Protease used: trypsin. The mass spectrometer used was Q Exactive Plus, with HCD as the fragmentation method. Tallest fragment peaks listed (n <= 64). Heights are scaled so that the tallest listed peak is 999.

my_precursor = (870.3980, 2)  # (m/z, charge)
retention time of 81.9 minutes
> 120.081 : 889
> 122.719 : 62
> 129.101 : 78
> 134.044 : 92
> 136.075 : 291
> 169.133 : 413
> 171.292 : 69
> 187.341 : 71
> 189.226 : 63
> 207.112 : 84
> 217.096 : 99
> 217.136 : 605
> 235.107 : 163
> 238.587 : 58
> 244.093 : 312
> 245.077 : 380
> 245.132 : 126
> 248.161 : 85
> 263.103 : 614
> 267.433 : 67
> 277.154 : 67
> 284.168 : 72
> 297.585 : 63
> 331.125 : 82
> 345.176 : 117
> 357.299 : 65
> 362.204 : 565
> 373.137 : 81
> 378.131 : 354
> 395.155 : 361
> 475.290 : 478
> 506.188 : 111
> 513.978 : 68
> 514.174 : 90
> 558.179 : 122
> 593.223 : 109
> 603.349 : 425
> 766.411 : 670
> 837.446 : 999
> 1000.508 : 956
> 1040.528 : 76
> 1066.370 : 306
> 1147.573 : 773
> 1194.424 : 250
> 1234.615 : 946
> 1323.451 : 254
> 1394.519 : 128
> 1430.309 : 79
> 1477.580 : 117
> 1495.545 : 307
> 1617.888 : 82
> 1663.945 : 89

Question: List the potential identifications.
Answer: FDDQSFYAYQLNTK (prob. 0.99)

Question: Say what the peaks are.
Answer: 837.45 -> y7, 1000.51 -> y8, 1234.62 -> y10, 120.08 -> immonium F, 1147.57 -> y9, 766.41 -> y6, 263.10 -> b2, 362.20 -> y3, 475.29 -> y4, 603.35 -> y5, 378.13 -> b3, 244.09 -> int. DQ, 136.08 -> immonium Y, 235.11 -> a2, 345.18 -> y3-NH3, 506.19 -> b4, 593.22 -> b5, 248.16 -> y2, 331.13 -> int. DQS, 129.10 -> y1-H2O

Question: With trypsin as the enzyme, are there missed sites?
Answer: No.

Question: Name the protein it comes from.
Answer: Uncharacterized protein YxiG (yxiG, P42299, Bacillus subtilis), residues 125 to 138.

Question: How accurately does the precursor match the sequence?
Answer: Calculation gives m/z 870.3992, hence an error of -1.4 ppm.